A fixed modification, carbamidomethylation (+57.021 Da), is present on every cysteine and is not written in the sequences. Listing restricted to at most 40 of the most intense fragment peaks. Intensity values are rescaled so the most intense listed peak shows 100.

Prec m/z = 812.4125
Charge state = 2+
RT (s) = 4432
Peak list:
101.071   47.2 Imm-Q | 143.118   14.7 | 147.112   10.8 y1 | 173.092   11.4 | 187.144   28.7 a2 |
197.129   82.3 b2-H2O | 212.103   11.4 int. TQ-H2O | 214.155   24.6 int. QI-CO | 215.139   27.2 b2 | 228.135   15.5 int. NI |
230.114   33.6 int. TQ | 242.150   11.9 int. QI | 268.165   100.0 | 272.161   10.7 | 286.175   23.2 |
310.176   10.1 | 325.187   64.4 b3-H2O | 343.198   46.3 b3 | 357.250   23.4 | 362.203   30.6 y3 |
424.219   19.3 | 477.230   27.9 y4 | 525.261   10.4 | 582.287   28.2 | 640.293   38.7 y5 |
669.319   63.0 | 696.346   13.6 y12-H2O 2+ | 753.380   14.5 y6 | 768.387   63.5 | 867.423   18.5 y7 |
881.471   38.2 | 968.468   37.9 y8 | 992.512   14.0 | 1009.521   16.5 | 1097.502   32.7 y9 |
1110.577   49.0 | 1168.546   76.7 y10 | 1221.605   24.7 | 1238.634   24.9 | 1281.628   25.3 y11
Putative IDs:
- LTQIAETNIYDSQK, probability 99%
Theoretical neutral mass: 1622.8152 Da | Mass error: -2.9 ppm | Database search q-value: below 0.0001 | Source protein: Uncharacterized protein (DPMN_074710, A0A9D3YKC3) | Residues: 147-160 | Residues the ladder does not order: L1-T2, S12-Q13

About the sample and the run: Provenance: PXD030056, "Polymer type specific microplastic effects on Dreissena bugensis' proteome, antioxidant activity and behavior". Sample species: Dreissena rostriformis bugensis. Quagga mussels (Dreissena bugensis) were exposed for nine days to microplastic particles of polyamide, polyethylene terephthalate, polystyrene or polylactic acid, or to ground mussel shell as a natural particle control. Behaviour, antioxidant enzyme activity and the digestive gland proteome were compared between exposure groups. The sample: material: digestive gland. Proteolysis was carried out with trypsin. What were the spectra measured on? Q Exactive HF-X.